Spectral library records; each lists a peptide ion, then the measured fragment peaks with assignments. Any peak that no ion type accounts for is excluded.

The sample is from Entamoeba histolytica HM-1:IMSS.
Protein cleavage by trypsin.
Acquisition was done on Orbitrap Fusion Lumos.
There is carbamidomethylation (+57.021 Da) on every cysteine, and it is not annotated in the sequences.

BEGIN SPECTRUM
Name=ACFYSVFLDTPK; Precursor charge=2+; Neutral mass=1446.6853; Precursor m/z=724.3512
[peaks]
171.113,61 [int. TP-CO] | 187.108,59 [int. SV] | 199.108,74 [int. TP] | 204.080,291 [a2+] | 232.075,999 [b2+] |
244.166,306 [y2+] | 280.112,138 [int. CF-CO] | 308.106,77 [int. CF] | 334.176,55 [int. SVF] | 345.213,207 [y3+] |
379.143,210 [b3+] | 442.229,67 [y4-H2O+] | 460.239,124 [y4+] | 573.324,98 [y5+] | 720.393,335 [y6+] |
819.462,197 [y7+] | 888.482,73 [y8-H2O+] | 906.493,514 [y8+] | 1069.555,526 [y9+] | 1198.612,60 [y10-H2O+] |
1216.625,576 [y10+]
END SPECTRUM
Posterior probability: 99%

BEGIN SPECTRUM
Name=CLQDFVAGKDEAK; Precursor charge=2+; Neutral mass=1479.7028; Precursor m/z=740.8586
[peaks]
218.150,118 [y2+] | 244.093,58 [int. QD] | 246.127,999 [a2+] | 274.122,312 [b2+] | 329.182,61 [y3-H2O+] |
347.193,52 [y3+] | 391.160,60 [int. QDF] | 402.180,144 [b3+] | 462.219,97 [y4+] | 500.181,66 [b4-NH3+] |
517.208,143 [b4+] | 590.320,48 [y5+] | 595.296,62 [y11-H2O++] | 595.792,66 [y11-NH3++] | 604.301,55 [y11++] |
636.284,41 [a5+] | 647.335,254 [y6+] | 660.842,48 [y12++] | 664.275,48 [b5+] | 718.373,436 [y7+] |
731.854,39 [precursor-H2O++] | 732.347,61 [precursor-NH3++] | 817.441,253 [y8+] | 964.508,226 [y9+] | 1061.519,45 [y10-H2O+] |
1079.536,355 [y10+] | 1189.582,47 [y11-H2O+] | 1190.574,185 [y11-NH3+] | 1207.594,263 [y11+] | 1263.570,35 [b11+]
END SPECTRUM
Posterior probability: 99%

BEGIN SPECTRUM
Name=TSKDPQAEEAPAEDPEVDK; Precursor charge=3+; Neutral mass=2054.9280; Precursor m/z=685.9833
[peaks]
161.092,147 [a2+] | 169.097,214 [int. AP] | 173.092,103 [int. AE-CO] | 201.087,177 [int. AE] | 226.118,156 [int. PQ] |
227.104,84 [int. PE] | 262.141,125 [y2+] | 329.165,88 [b6++] | 330.131,108 [int. AEE] | 361.210,101 [y3+] |
413.166,252 [int. PAED] | 429.204,200 [b8++] | 432.209,134 [b4+] | 493.727,119 [b9++] | 500.236,645 [y9++] |
587.303,846 [y5+] | 639.264,87 [int. PAEDPE] | 657.319,133 [b6+] | 702.334,116 [y6+] | 728.357,167 [b7+] |
831.371,218 [y7+] | 857.399,150 [b8+] | 902.410,335 [y8+] | 986.441,124 [b9+] | 999.461,999 [y9+] |
1057.475,145 [b10+] | 1070.502,87 [y10+]
END SPECTRUM
Posterior probability: 99%

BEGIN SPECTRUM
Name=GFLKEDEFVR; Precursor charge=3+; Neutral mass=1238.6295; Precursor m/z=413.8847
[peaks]
158.093,41 [y1-NH3+] | 175.119,247 [y1+] | 177.102,999 [a2+] | 205.097,99 [b2+] | 242.187,99 [int. LK] |
257.161,38 [y2-NH3+] | 274.187,162 [y2+] | 371.230,45 [int. LKE] | 373.172,33 [int. KED] | 421.256,245 [y3+] |
452.731,36 [y7-H2O++] | 453.223,106 [y7-NH3++] | 461.735,297 [y7++] | 486.256,52 [int. LKED] | 518.277,119 [y8++] |
532.287,74 [y4-H2O+] | 550.297,141 [y4+] | 665.325,186 [y5+] | 690.345,33 [b6+] | 776.358,117 [y6-H2O+] |
794.367,636 [y6+] | 922.462,76 [y7+]
END SPECTRUM
Posterior probability: 99%

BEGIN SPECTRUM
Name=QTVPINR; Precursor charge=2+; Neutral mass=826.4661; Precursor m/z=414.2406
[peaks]
101.071,122 [a1+] | 175.119,191 [y1+] | 212.103,224 [b2-H2O+] | 230.113,72 [b2+] | 250.153,428 [y4++] |
289.162,83 [y2+] | 311.171,83 [b3-H2O+] | 402.245,95 [y3+] | 405.235,245 [precursor-H2O++] | 482.271,68 [y4-NH3+] |
499.298,999 [y4+] | 598.367,248 [y5+] | 699.415,61 [y6+]
END SPECTRUM
Posterior probability: 99%

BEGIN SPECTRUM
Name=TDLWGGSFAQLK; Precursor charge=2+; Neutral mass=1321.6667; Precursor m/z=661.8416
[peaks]
147.113,189 [y1+] | 159.092,614 [immonium W] | 189.087,178 [a2+] | 217.082,665 [b2+] | 260.197,113 [y2+] |
330.166,234 [b3+] | 371.228,74 [y3-NH3+] | 388.256,68 [y3+] | 459.293,116 [y4+] | 488.749,125 [y9-NH3++] |
516.244,75 [b4+] | 750.413,195 [y7+] | 807.435,999 [y8+] | 993.514,501 [y9+]
END SPECTRUM
Posterior probability: 99%